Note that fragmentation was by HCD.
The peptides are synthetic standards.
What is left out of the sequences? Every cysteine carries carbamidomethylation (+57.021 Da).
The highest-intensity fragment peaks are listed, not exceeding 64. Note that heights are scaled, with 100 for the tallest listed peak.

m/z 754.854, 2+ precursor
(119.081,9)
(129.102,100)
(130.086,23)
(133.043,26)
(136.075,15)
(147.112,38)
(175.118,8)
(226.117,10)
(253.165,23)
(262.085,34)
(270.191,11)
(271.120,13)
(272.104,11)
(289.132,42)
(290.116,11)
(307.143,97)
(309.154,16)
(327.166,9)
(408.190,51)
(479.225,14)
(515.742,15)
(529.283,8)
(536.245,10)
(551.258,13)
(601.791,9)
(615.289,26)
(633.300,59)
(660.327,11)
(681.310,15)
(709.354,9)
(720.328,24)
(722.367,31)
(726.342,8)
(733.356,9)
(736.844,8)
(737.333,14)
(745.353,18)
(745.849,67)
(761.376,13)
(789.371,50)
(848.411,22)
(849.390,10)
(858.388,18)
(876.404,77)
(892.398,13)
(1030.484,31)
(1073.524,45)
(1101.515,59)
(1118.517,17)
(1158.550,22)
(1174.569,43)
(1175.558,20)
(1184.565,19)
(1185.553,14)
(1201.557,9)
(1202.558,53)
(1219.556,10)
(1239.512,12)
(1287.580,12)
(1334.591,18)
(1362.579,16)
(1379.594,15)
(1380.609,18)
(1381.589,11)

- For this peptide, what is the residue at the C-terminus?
  Lysine (K)

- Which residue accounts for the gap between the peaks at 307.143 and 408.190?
  Measured gap 101.047 versus residue mass 101.048: a match to threonine (T).

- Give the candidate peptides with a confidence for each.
  LRVCMESPGATCK - high, 99%

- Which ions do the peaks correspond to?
  y1-H2O 129.102 | y1-NH3 130.086 | immonium C(cam) 133.043 | y1 147.112 | PGA internal 226.117 | b2-NH3 253.165 | TC internal 262.085 | b2 270.191 | y2-H2O 289.132 | y2-NH3 290.116 | y2 307.143 | PGAT internal 327.166 | y3 408.190 | y4 479.225 | b9++ 515.742 | b4 529.283 | y5 536.245 | b10++ 551.258 | b11++ 601.791 | y6-H2O 615.289 | y6 633.300 | b5 660.327 | y7 720.328 | p-H2O++ 745.849 | a6 761.376 | b6 789.371 | a7 848.411 | b7-H2O 858.388 | b7 876.404 | b9 1030.484 | a10 1073.524 | b10 1101.515 | a11 1174.569 | b11-H2O 1184.565 | b11 1202.558 | y11 1239.512 | a12 1334.591 | b12 1362.579

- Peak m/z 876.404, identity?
  Peak at m/z 876.404, assigned b7: the first 7 residues (LRVCMES), charge 1+.

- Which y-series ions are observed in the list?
  y1, y2, y3, y4, y5, y6, y7 and y11.

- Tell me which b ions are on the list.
  b2, b4, b5, b6, b7, b9, b10, b11 and b12.